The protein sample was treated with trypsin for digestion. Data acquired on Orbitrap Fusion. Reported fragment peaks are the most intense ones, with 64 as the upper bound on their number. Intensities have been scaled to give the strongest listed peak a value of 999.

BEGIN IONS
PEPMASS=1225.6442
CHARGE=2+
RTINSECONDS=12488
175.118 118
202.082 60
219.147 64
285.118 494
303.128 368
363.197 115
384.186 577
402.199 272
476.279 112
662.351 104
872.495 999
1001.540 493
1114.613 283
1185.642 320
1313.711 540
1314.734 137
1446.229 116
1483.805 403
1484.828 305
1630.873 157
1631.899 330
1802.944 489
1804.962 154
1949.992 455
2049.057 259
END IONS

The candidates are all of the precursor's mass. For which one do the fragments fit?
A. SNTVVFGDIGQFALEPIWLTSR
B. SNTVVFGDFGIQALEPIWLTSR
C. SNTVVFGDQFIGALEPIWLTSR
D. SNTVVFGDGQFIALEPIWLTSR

Answer: B
b and y ions matched: 15 for A, 17 for B, 15 for C and 15 for D.

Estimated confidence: high, 99%
Labelled peaks: 175.118 [y1], 202.082 [b2], 285.118 [b3-H2O], 303.128 [b3], 363.197 [y3], 384.186 [b4-H2O], 402.199 [b4], 476.279 [y4], 662.351 [y5], 872.495 [y7], 1001.540 [y8], 1114.613 [y9], 1185.642 [y10], 1313.711 [y11], 1483.805 [y13], 1630.873 [y14], 1802.944 [y16], 1949.992 [y17], 2049.057 [y18]